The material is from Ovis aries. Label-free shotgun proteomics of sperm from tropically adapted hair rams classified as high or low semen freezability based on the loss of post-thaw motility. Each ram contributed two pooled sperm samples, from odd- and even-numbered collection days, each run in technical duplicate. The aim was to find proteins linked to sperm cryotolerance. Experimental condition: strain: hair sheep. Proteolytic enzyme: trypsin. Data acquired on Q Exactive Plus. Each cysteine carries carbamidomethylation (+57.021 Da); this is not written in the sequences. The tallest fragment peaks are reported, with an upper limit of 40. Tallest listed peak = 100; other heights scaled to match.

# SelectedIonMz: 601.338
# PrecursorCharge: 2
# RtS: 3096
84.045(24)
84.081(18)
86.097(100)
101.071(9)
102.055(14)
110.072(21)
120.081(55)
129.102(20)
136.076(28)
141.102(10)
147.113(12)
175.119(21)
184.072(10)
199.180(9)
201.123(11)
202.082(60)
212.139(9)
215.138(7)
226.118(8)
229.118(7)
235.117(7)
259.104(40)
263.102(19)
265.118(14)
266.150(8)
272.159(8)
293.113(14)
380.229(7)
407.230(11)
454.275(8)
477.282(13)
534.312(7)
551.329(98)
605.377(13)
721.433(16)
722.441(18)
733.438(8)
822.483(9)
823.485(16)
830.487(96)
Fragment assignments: 86.097 Imm-L/I, 830.487 y_7, 202.082 b_2, 120.081 Imm-F, 259.104 b_3, 84.045 Imm-Q-17, 175.119 y_1, 605.377 y_5, 407.230 y_7-17^2+, 184.072 b_2-18, 101.071 Imm-Q, 733.438 y_6, 226.118 PQ internal
Peptide call: NSGLPQGIFIR, confident
Elemental formula: C54H88N16O15 | Calculated mass: 1200.6615 Da | Share of listed intensity explained: 52% | Bonds covered: 6 of 10 | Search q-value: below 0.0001 | Order taken from the database: N1-S2, G7-I10